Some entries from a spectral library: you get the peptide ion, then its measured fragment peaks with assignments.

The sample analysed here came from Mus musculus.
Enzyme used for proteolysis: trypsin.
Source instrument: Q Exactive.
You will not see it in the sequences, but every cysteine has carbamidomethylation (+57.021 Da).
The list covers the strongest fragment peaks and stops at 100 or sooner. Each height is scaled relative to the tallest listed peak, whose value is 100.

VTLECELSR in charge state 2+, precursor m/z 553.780
130.087 15
136.076 6
138.055 45
138.091 3
143.118 4
147.113 23
155.082 6
158.092 3 y1-NH3
161.382 3
169.134 3
173.128 27 a2
175.119 7 y1
183.113 19 b2-H2O
187.144 28 TL-CO internal
197.128 4 TL-H2O internal
199.071 4
199.108 3
201.123 23 b2
211.144 4
215.139 23 TL internal
219.080 23
226.118 15
233.164 28
243.134 8 LE internal
260.196 9
261.160 37
262.150 5 y2
268.166 5
276.171 8
290.080 6 EC internal
294.181 73
296.196 15 b3-H2O
367.221 23
375.234 9 y3
403.164 7 LEC internal
409.220 5
426.245 23
441.249 20
500.624 5
504.276 15 y4
636.382 9
664.307 100 y5
733.435 56
775.338 26 y6-H2O
793.351 98 y6
839.495 8
862.479 6
906.434 96 y7
1007.482 45 y8
Match probability: 99%

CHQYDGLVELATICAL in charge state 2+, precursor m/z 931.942
130.087 61
157.134 12
187.144 14 TI-CO internal
204.080 18 CA-CO internal
212.103 10
215.139 10 TI internal
229.118 14 VE internal
232.075 55 CA internal
238.082 10
262.150 38
268.166 12
274.121 9 IC internal
298.096 15 b2
363.169 38 y3
379.198 14
426.154 13 b3
551.735 82 b9++
608.277 56 b10++
643.794 17 b11++
685.312 13 b12-H2O++
704.248 16 b5
761.268 14 b6
874.349 92 b7
973.425 68 b8
1102.465 100 b9
1215.550 19 b10
1286.586 18 b11
1369.614 45 b12-H2O
Match probability: 99%

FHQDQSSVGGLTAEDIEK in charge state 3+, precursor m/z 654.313
143.118 4
145.097 7 TA-CO internal
147.113 10 y1
159.113 7
165.542 4
173.092 5 TA internal
201.124 4
214.119 4 VGG internal
223.155 21
240.134 10
251.150 24
257.139 6 a2
258.144 25 y2-H2O
260.196 5
273.127 5
276.155 19 y2
285.134 41 b2
316.114 17 AED internal
328.642 16 b5++
332.208 6
354.641 6
389.239 18 y3
413.193 22 b3
417.162 20 TAED internal
429.199 6 AEDI internal
455.163 6
504.268 33 y4
528.222 8 b4
594.289 8
610.329 26
615.299 7 y5-H2O
633.307 27 y5
656.278 23 b5
704.344 55 y6
713.435 7
725.301 9 b6-H2O
743.307 9 b6
773.391 11
780.408 11
794.322 24
805.393 100 y7
812.329 57 b7-H2O
830.345 17 b7
904.433 9
911.400 8 b8-H2O
918.481 8 y8
957.503 19
975.497 37 y9
1014.509 8 y10-H2O
1032.522 79 y10
1043.451 26 b10
1055.567 8
1056.578 31
Match probability: 99%